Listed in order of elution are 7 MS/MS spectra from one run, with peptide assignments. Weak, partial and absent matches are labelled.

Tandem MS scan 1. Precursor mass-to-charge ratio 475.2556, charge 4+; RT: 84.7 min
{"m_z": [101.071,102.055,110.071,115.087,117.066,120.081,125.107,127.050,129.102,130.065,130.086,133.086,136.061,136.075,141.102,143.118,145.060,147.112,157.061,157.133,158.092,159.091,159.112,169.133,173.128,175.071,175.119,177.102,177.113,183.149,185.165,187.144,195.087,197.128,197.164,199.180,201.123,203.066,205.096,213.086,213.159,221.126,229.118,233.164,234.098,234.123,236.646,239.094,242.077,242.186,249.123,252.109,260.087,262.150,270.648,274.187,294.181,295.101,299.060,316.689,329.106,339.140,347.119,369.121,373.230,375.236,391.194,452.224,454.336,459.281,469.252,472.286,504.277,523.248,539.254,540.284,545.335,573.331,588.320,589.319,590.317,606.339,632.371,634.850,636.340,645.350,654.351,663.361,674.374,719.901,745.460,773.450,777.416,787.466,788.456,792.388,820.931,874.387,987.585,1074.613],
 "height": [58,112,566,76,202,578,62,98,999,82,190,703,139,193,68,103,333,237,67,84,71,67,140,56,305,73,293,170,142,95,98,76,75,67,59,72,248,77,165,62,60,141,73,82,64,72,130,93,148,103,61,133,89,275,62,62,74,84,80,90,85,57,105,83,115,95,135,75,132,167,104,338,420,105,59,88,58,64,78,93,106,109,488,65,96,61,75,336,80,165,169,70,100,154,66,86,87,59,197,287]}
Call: LSGSDLGGHSSLLERLEK
Confidence in the match: near certain
Molecular formula: C80H136N24O29
Monoisotopic mass: 1896.9905 Da
Precursor error: +1.5 ppm
Protein match: Pericentrin (PCNT, O95613)
Organism: Homo sapiens
Order taken from the database: L1-S2, S11-L12, L13-E14, R15-E17
Explained peaks:
ion	m/z
imm. E	102.055
imm. H	110.071
y1-18	129.102
y1-17	130.086
y1	147.112
a2	173.128
b2	201.123
internal GSD-18	242.077
internal GGH	252.109
internal GSD	260.087
internal GGHS	339.140
internal SGSD	347.119
y4	545.335
y10^2+	606.339
y11^2+	634.850
y12-18^2+	654.351
y12^2+	663.361
y13^2+	719.901
y14^2+	777.416
y6	787.466
y15^2+	820.931
y8	987.585
y9	1074.613

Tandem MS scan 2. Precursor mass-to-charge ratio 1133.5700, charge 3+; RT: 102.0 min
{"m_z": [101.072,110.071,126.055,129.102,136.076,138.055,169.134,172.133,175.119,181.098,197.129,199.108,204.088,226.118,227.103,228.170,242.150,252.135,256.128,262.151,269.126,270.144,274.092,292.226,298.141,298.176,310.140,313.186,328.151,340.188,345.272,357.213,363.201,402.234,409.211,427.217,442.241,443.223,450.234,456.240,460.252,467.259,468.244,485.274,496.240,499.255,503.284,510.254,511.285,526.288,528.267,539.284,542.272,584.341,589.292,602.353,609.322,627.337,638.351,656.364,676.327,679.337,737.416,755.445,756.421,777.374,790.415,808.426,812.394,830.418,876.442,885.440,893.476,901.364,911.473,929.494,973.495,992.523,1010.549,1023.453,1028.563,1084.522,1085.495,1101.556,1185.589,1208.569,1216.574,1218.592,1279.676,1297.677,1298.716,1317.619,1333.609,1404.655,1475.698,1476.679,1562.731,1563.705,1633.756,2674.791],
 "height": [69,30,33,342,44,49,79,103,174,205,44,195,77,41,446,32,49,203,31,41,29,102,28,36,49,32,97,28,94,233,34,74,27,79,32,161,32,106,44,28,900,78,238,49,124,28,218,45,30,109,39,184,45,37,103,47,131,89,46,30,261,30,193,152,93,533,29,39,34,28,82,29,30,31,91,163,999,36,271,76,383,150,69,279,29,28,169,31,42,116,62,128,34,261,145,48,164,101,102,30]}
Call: SSVKTPETVVPTAPELQASASTDQPVTSEPTSR selected as M+1
Confidence in the match: very likely
Molecular formula: C143H237N39O56
Monoisotopic mass: 3396.6896 Da
Protein match: Mediator of DNA damage checkpoint protein 1 (MDC1, Q14676)
Organism: Homo sapiens
Order taken from the database: S1-K4, P6-T8, P11-Q17
Explained peaks:
ion	m/z
imm. Q	101.072
internal VP-28	169.134
y1	175.119
internal TP-18	181.098
internal VP	197.129
internal TP	199.108
internal QP	226.118
internal PE	227.103
internal VK	228.170
internal LQ	242.150
internal PTA-18	252.135
b3-18	256.128
y2	262.151
internal PTA	270.144
internal APE	298.141
internal VPT	298.176
internal TPE-18	310.140
internal LQA	313.186
internal TPE	328.151
internal PEL	340.188
y3	363.201
b4	402.234
internal PETV	427.217
y4-18	442.241
y4-17	443.223
b9-18^2+	456.240
y4	460.252
internal PELQ	468.244
b5-18	485.274
internal PTAPE	496.240
b5	503.284
internal PETVV	526.288
internal PELQA	539.284
y10-18^2+	542.272
y5	589.292
internal PTAPEL	609.322
y6	676.327
y7	777.374
b8	830.418
y8	876.442
b9-18	911.473
b9	929.494
y9	973.495
b10-18	1010.549
b10	1028.563
y10-17	1084.522
y10	1101.556
y23^2+	1185.589
y11	1216.574
b13-18	1279.676
y12	1317.619
y13	1404.655
y14	1475.698
y15	1562.731
y16	1633.756

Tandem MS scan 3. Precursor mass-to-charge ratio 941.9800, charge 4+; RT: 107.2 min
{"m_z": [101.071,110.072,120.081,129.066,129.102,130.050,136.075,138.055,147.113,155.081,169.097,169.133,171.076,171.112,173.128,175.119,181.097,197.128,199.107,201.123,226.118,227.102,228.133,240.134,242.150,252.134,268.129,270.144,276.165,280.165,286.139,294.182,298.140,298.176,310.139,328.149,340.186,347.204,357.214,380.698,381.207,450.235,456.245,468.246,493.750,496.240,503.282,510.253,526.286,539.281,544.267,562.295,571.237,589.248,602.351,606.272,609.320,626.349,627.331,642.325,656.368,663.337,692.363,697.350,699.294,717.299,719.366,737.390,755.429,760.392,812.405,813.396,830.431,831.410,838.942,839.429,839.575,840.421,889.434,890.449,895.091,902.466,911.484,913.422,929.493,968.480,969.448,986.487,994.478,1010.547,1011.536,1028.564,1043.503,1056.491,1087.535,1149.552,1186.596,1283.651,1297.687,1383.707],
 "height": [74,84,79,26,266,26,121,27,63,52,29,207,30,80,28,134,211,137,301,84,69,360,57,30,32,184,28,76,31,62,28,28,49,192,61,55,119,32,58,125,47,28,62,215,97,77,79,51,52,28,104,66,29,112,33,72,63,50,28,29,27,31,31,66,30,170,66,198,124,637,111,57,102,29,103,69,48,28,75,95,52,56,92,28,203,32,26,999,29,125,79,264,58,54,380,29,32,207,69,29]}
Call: SSVKTPETVVPTAPELQPSTSTDQPVTPEPTSQATR selected as M+1
Confidence in the match: very likely
Molecular formula: C160H263N43O61
Monoisotopic mass: 3762.8800 Da
Protein match: Mediator of DNA damage checkpoint protein 1 (MDC1, Q14676)
Organism: Homo sapiens
Order taken from the database: S1-T5, P6-T8, P11-A13, P14-Q24, S32-Q33
Explained peaks:
ion	m/z
imm. Q	101.071
internal AP	169.097
internal VP-28	169.133
internal TP-28	171.112
internal TV-28	173.128
y1	175.119
internal TP-18	181.097
internal VP	197.128
internal TP	199.107
internal TV	201.123
internal QP	226.118
internal PE	227.102
internal LQ	242.150
internal PTA-18	252.134
internal PST-18	268.129
internal PTA	270.144
y2	276.165
internal VPT-18	280.165
internal PST	286.139
internal APE	298.140
internal VPT	298.176
internal TPE-18	310.139
internal TPE	328.149
internal PEL	340.186
y3	347.204
y7^2+	380.698
b9-18^2+	456.245
internal PELQ	468.246
y9^2+	493.750
internal PTAPE	496.240
b5	503.282
internal PETVV	526.286
y10^2+	544.267
y5	562.295
internal PSTSTD	589.248
internal PTAPEL	609.320
y12^2+	642.325
y6	663.337
y13-18^2+	697.350
y7	760.392
b8-18	812.405
b8-17	813.396
b8	830.431
y8	889.434
b9-18	911.484
b9	929.493
y9-18	968.480
y9-17	969.448
y9	986.487
b10-18	1010.547
b10-17	1011.536
b10	1028.564
y10	1087.535
y11	1186.596
y12	1283.651
b13	1297.687

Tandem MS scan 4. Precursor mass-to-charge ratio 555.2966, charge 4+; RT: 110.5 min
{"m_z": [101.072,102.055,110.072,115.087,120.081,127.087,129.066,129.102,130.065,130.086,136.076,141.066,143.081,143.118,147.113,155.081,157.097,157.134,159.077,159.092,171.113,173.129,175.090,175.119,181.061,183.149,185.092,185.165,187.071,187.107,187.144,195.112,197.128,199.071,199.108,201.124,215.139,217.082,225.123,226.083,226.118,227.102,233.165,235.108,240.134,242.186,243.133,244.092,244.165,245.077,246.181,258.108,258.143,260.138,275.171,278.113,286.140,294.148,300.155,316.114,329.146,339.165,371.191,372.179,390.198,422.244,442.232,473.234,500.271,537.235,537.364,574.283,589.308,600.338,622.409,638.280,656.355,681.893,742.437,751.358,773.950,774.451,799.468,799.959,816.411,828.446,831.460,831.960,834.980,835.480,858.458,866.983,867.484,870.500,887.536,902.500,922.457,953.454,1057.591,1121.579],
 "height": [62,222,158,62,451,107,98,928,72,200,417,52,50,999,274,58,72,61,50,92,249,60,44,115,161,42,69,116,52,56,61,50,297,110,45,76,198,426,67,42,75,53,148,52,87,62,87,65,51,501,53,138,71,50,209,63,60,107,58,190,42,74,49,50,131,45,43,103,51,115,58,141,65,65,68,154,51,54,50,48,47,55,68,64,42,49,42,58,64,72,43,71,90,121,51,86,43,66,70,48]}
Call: AVDEAADALLKAKEELEKM(+15.99)K
Confidence in the match: near certain
Molecular formula: C95H164N24O34S
Monoisotopic mass: 2217.1562 Da
Precursor error: +0.5 ppm
Protein match: MICOS complex subunit MIC60 (IMMT, Q16891)
Organism: Homo sapiens
Order taken from the database: A1-V2, A8-L9, L10-K11, A12-K13, E14-E17
Explained peaks:
ion	m/z
imm. E	102.055
y1-18	129.102
y1-17	130.086
a2	143.118
y1	147.113
b2	171.113
internal AAD	258.108
a3	258.143
b3	286.140
y2	294.148
internal DAL	300.155
internal DEA	316.114
internal AADA	329.146
internal ADAL	371.191
internal EEL	372.179
y3	422.244
internal KEEL	500.271
y11^2+	681.893
y13^2+	773.950
y13^2+ M+1	774.451
y14-64^2+	799.468
y14^2+	831.460
y14^2+ M+1	831.960
y15-64^2+	834.980
y15-64^2+ M+1	835.480
y15-17^2+	858.458
y15^2+	866.983
y15^2+ M+1	867.484
y16-64^2+	870.500
y16^2+	902.500
y7	922.457
y9-64	1057.591
y9	1121.579
Likely also present: ELNEDKLEKLEELTM(+15.99)DGAK [z=4] - b2 243.133, y3 275.171, y4 390.198, y5 537.235, y6 638.280

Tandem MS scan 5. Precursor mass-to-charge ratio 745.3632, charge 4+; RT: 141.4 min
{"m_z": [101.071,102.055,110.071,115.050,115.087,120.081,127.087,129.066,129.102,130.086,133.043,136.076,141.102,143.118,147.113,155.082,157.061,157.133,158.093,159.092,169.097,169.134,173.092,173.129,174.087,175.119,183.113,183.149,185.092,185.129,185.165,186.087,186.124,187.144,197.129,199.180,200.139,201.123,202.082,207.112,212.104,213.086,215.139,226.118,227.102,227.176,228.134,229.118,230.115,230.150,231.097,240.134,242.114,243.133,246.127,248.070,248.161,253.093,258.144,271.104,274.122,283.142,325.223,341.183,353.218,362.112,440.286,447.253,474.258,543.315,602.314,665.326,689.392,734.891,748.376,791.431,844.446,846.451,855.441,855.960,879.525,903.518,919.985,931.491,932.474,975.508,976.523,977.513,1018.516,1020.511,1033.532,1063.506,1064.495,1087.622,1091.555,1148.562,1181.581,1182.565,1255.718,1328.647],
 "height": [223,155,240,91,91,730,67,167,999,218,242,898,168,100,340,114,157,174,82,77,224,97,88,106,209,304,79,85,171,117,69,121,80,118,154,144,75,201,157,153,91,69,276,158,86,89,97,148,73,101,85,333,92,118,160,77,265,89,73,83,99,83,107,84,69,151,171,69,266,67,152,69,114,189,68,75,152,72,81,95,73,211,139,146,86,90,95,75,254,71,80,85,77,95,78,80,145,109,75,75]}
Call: NSC(+57.02)LATANAKDLYDIFYSSGGKGAPETK
Confidence in the match: very likely
Molecular formula: C129H200N34O45S
Monoisotopic mass: 2977.4128 Da
Precursor error: +3.7 ppm
Protein match: Zinc finger protein 318 (ZNF318, Q5VUA4)
Organism: Homo sapiens
Order taken from the database: N1-S2, L4-I15, G20-K22, G23-A24, P25-E26
Explained peaks:
ion	m/z
imm. E	102.055
imm. F	120.081
y1-18	129.102
y1-17	130.086
imm. C(cam)	133.043
imm. Y	136.076
y1	147.113
a2	174.087
b2	202.082
internal GAP	226.118
y4-17^2+	229.118
y2-18	230.150
y2	248.161
b3	362.112
y4	474.258
y6	602.314
y9	844.446
y10	931.491
y11	1018.516
y12	1181.581
y13	1328.647

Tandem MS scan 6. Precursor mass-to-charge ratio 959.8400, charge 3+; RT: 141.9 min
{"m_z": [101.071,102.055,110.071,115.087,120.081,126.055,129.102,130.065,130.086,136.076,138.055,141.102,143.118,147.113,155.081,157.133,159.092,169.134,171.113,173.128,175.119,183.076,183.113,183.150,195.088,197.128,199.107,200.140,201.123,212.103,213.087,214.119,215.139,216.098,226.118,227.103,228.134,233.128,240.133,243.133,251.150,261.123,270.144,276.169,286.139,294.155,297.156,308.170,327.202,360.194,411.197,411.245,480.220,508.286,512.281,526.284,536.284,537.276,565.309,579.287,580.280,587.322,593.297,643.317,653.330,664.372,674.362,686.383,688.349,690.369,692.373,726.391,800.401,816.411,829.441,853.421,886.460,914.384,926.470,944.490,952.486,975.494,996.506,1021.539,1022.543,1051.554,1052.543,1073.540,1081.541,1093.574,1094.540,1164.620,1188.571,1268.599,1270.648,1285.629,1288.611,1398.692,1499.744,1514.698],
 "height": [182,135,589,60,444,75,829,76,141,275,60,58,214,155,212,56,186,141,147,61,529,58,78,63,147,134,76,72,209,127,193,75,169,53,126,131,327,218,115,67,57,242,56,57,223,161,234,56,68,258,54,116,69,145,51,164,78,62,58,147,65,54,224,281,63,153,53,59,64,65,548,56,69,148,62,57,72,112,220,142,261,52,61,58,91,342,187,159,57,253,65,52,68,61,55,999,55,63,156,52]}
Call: GIDIHGVPYVINVTLPDEKQNYVHR selected as M+1
Confidence in the match: likely
Also possible: GIDIHGVPYVIN(+0.98)VTLPDEKQNYVHR (long shot)
Protein match: ATP-dependent RNA helicase DDX1 (DDX1, Q92499)
Organism: Homo sapiens
Explained peaks for the leading candidate:
ion	m/z
imm. Q	101.071
imm. E	102.055
imm. H	110.071
imm. Y	136.076
a2	143.118
internal VP-28	169.134
b2	171.113
internal VT-28	173.128
y1	175.119
internal VT-18	183.113
internal HG	195.088
internal VP	197.128
internal IN-28	200.140
internal VT	201.123
internal PD	213.087
internal NV	214.119
internal TL	215.139
internal IN	228.134
internal PY-28	233.128
internal IH	251.150
internal PY	261.123
b3	286.139
internal HGV	294.155
b6^2+	297.156
internal IHG	308.170
internal VIN	327.202
y3	411.245
a5	508.286
b10^2+	526.284
b5	536.284
y8^2+	537.276
a6	565.309
b6	593.297
y10^2+	643.317
a7	664.372
b7-18	674.362
internal PYVINV	686.383
y5	688.349
b7	692.373
y6	816.411
y7	944.490
b9	952.486
b19-17^2+	1022.543
b10	1051.554
y8	1073.540
b11	1164.620
y9	1188.571
y10-17	1268.599
y10	1285.629
y11	1398.692
y12	1499.744

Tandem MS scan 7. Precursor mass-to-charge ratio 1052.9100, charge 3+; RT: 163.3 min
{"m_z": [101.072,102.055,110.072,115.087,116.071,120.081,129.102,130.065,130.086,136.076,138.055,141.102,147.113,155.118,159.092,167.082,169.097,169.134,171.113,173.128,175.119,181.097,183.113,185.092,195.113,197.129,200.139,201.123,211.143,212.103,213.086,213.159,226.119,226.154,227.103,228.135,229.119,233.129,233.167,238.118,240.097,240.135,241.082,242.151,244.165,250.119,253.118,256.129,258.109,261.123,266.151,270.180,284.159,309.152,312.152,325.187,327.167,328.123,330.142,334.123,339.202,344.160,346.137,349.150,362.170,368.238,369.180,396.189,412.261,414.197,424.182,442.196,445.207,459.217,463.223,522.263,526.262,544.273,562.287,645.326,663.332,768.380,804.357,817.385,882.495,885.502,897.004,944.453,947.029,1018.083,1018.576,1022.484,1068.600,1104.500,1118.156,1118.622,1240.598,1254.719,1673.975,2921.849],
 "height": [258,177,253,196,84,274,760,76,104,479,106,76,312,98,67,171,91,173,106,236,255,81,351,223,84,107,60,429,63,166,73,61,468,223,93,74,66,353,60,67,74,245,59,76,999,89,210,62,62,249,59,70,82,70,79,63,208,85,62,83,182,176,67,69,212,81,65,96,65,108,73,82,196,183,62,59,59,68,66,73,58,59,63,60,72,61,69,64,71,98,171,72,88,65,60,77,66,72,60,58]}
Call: LSGSNPYTTVTPQIINSKWEKVQQLVPK selected as M+1
Confidence in the match: very likely
Molecular formula: C143H231N37O43
Monoisotopic mass: 3154.7026 Da
Protein match: Alpha-actinin-4 (ACTN4, O43707)
Organism: Homo sapiens
Order taken from the database: L1-S2, G3-N5, P6-T9, P12-K18, W19-V26
Explained peaks:
ion	m/z
imm. Q	101.072
imm. E	102.055
y1-18	129.102
y1-17	130.086
imm. Y	136.076
y1	147.113
imm. W	159.092
a2	173.128
b2-18	183.113
b2	201.123
y2-18	226.154
b3-18	240.135
y2	244.165
b4-18	327.167
internal PQI	339.202
internal PYT-18	344.160
internal SGSN	346.137
internal PYT	362.170
b5-17	442.196
b5	459.217
internal PYTTV	562.287
internal PYTTVT	663.332
y17^2+	1018.083
y18^2+	1068.600
y19^2+	1118.156
y10	1254.719

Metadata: Species: Homo sapiens. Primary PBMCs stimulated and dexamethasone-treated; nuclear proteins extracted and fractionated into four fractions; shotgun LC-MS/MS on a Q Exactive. Conditions of this sample: material: peripheral blood mononuclear cells; treatment: inflammatory stimulation plus dexamethasone; extract: nuclear proteins; method: Q Exactive LC-MS/MS. The digest was prepared with trypsin. Note that fragmentation was by HCD.